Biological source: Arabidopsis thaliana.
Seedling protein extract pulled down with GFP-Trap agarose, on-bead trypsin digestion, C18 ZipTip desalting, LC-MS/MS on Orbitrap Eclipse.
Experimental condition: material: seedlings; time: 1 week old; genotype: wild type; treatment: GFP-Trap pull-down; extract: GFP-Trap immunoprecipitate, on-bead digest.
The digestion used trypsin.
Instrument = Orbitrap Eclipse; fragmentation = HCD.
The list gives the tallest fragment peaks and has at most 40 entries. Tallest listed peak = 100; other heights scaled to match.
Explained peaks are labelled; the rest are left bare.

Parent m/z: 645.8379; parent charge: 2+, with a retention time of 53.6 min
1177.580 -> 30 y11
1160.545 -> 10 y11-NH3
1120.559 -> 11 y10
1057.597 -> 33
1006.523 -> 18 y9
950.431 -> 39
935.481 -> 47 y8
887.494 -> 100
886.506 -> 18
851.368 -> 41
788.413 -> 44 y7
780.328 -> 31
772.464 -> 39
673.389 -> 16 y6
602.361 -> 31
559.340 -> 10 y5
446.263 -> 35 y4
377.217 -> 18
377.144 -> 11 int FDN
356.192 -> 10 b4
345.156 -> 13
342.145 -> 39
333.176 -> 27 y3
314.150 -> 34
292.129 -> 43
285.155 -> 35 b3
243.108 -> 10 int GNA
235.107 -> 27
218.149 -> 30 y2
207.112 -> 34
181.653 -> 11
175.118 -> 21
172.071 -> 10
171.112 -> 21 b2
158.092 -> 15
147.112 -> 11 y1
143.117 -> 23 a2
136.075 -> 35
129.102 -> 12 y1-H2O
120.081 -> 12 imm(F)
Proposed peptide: IGNAFDNIIDAK (99%)
Explained intensity: 40%
Residues the ladder does not order: none